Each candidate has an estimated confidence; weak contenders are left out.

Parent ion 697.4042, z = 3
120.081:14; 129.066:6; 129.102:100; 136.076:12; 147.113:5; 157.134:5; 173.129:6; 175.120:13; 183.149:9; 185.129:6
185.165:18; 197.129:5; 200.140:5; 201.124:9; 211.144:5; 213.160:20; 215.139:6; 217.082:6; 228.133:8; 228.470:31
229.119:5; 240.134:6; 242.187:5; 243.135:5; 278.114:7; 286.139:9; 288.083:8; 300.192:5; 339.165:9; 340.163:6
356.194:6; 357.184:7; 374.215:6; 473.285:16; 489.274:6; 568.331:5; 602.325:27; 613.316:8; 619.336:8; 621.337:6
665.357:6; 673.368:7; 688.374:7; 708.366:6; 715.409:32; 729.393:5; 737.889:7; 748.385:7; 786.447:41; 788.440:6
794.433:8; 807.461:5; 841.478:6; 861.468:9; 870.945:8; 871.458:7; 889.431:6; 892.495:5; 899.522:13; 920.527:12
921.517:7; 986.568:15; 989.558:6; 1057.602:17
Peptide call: VLSPLPAGNALASLALEVQAR
Assignment confidence: 0.99
Theoretical neutral mass: 2089.1895 Da; Error: +0.6 ppm; Backbone bonds with an ion: 12 of 20; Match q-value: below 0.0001; Protein match: Tubulin epsilon and delta complex protein 1 (TEDC1, Q86SX3); Protein positions: 60-80; Taxon: Homo sapiens; Order not shown by the fragments: V1-L2, P4-A10, Q19-A20
Peak annotations: 786.447 [y7]; 715.409 [y6]; 602.325 [y5]; 213.160 [b2]; 185.165 [a2]; 1057.602 [y10]; 473.285 [y4]; 986.568 [y9]; 175.120 [y1]; 899.522 [y8]; 920.527 [b10]; 357.184 [y3-NH3]; 340.163 [PAGN internal]; 356.194 [GNAL internal]; 374.215 [y3]; 300.192 [b3]

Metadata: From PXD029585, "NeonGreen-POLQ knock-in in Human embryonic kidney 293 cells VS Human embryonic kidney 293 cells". Derived from Homo sapiens. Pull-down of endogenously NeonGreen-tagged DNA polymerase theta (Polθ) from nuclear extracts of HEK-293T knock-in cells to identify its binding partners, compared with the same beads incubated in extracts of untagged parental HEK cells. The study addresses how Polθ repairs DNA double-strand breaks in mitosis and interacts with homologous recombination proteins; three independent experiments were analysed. Cleaved with trypsin. Which instrument and fragmentation? Orbitrap Exploris 480 and HCD.